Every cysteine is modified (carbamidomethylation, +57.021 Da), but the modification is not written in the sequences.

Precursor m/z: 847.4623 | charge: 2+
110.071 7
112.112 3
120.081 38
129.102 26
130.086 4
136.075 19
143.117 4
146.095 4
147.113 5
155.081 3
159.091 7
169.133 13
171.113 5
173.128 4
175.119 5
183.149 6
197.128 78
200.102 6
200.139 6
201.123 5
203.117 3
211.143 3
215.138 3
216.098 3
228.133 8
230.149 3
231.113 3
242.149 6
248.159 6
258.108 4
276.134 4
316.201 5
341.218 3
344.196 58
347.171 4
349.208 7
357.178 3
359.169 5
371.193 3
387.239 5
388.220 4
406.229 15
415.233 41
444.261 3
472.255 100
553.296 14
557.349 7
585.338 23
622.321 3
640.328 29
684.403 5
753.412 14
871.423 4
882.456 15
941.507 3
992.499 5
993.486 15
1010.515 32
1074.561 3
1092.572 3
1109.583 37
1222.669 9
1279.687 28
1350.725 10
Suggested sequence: [Delta:H(2)C(2)]-LGFAGLVQEISFGTTK
Certainty: good, 90%
Monoisotopic mass: 1692.9087 Da
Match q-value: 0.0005
Protein: T-complex protein 1 subunit epsilon (CCT5, P48643)
Taxon: Homo sapiens
Stretches of unproven order: L1-G2
Peaks accounted for: [(147.113, "y1"), (248.159, "y2"), (349.208, "y3"), (406.229, "y4"), (553.296, "y5"), (640.328, "y6"), (753.412, "y7"), (882.456, "y8"), (1010.515, "y9"), (1109.583, "y10"), (1222.669, "y11"), (1279.687, "y12"), (1350.725, "y13"), (197.128, "b2"), (344.196, "b3"), (415.233, "b4"), (472.255, "b5"), (585.338, "b6"), (684.403, "b7"), (941.507, "b9"), (129.102, "y1-H2O"), (130.086, "y1-NH3"), (230.149, "y2-H2O"), (388.220, "y4-H2O"), (622.321, "y6-H2O"), (992.499, "y9-H2O"), (993.486, "y9-NH3"), (112.112, "a1"), (169.133, "a2"), (316.201, "a3"), (387.239, "a4"), (444.261, "a5"), (143.117, "internal GL-CO"), (171.113, "internal GL"), (173.128, "internal IS-CO"), (200.139, "internal VQ-CO"), (201.123, "internal IS"), (228.133, "internal VQ"), (242.149, "internal AGL"), (258.108, "internal QE"), (276.134, "internal GFA"), (341.218, "internal LVQ"), (357.178, "internal VQE"), (371.193, "internal QEI"), (120.081, "imm(F)")]

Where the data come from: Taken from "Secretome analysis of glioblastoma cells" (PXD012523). This sample is of Homo sapiens origin. Experimental condition: strain: LN308 glioblastoma cell line; material: conditioned medium (secretome); medium: serum-free DMEM; extract: ethanol-precipitated proteins, tryptic digest. Protein digestion was performed with trypsin. Measured on Q Exactive (HCD).